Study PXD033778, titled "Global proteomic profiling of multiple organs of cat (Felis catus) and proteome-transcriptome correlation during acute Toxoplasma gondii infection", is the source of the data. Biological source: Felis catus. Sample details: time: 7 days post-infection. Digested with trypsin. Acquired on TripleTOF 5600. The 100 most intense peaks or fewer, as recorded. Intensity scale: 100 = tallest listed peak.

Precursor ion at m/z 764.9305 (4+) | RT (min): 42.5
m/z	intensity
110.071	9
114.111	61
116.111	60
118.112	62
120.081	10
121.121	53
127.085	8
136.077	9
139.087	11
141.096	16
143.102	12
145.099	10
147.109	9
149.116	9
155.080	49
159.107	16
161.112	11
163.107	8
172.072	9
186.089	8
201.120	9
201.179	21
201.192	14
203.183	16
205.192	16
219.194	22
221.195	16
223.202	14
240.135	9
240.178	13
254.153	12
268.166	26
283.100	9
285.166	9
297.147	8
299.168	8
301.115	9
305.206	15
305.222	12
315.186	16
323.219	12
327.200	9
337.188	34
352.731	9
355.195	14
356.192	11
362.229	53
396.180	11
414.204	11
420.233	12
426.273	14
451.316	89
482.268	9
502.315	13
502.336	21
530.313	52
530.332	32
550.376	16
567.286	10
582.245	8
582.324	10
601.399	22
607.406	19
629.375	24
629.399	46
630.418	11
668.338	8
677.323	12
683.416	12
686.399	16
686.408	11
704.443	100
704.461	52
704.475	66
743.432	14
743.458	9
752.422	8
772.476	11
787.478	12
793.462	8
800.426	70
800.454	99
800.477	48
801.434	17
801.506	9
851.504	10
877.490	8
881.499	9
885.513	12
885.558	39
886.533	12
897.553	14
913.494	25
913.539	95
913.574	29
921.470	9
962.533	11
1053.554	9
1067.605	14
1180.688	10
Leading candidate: (itraq8)-GPAVGGGLPGISVQGLEGNLQM(ox)PGVK(itraq8)
Probability: 0.99
PTMs: an iTRAQ 8-plex tag on the N-terminus, oxidation on M22 and an iTRAQ 8-plex tag on K26
Chemical formula: C120[13C]14H226N36[15N]2O40S
Calculated mass: 3055.6950 Da
Intensity explained: 42%
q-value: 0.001
Taxon: Felis catus
Observed mass: 3055.693 Da
Order taken from the database: P2-A3, P9-G10, S12-Q21
Ions assigned: 114.111 reporter, 116.111 reporter, 118.112 reporter, 121.121 reporter, 172.072 internal GGG, 268.166 internal PAV, 299.168 internal QGL, 301.115 internal EGN, 352.731 y(4)++, 355.195 internal PGIS, 356.192 internal NLQ, 362.229 b(1)+, 451.316 y(1)+, 502.336 a(3)+, 530.332 b(3)+, 550.376 y(2)+, 582.324 internal PGISVQ, 607.406 y(3)+, 629.399 b(4)+, 686.408 b(5)+, 704.461 y(4)+, 743.432 b(6)+, 800.454 b(7)+, 851.504 y(5)+, 913.539 b(8)+, 962.533 y(6)-NH3+, 1067.605 b(10)+, 1180.688 b(11)+